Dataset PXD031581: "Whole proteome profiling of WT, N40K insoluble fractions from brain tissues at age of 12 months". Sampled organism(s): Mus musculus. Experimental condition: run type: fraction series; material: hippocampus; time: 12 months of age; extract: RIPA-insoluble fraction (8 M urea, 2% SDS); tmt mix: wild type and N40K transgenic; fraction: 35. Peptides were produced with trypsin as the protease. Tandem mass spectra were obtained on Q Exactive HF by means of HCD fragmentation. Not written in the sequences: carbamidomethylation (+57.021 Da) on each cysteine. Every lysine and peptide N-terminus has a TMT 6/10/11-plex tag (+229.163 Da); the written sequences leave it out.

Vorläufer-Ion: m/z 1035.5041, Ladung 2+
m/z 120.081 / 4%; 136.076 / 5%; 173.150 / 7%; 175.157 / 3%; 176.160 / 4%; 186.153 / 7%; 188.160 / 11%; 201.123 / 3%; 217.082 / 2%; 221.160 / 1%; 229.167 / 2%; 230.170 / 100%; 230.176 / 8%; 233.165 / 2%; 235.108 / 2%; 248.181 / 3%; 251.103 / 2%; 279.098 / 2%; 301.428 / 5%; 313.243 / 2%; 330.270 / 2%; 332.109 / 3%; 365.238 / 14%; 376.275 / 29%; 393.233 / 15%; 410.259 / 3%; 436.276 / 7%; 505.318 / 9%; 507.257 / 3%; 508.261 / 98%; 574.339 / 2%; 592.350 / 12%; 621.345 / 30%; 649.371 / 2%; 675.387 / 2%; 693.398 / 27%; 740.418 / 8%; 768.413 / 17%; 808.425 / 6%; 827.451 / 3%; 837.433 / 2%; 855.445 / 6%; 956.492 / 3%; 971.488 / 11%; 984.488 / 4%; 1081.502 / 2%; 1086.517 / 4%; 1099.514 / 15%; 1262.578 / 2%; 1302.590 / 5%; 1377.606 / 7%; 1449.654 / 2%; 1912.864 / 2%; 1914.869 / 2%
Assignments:
intact tag: 230.170
b2+: 508.261
b3+: 621.345
y1+: 376.275
y4+: 693.398
b4+: 768.413
b1+: 393.233
b7+: 1099.514
a1+: 365.238
y3+: 592.350
y6+: 971.488
y2+: 505.318
a4+: 740.418
b9+: 1377.606
y5+: 808.425
b5+: 855.445
y9+: 1302.590
Imm-Y: 136.076
y7+: 1086.517
b6+: 984.488
Imm-F: 120.081
a5+: 827.451
internal SED: 332.109
a6+: 956.492
internal SE: 217.082
y4-H2O+: 675.387
b5-H2O+: 837.433
internal DY: 279.098
internal FS: 235.108
b7-H2O+: 1081.502
b8+: 1262.578
y10+: 1449.654
internal DY-CO: 251.103
y3-H2O+: 574.339
Best hit: YDLFSEDYDTSEK (99%)
Modifications: only the fixed ones
Molecular formula: C87[13C]8H138N16[15N]2O33
Theoretical neutral mass: 2068.9883 Da
Error: +2.6 ppm
Bonds covered: 12 of 12
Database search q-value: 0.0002
Source protein: Synaptojanin-1 (Synj1, Q8CHC4)
Protein positions: 786-798
Protein's organism: Mus musculus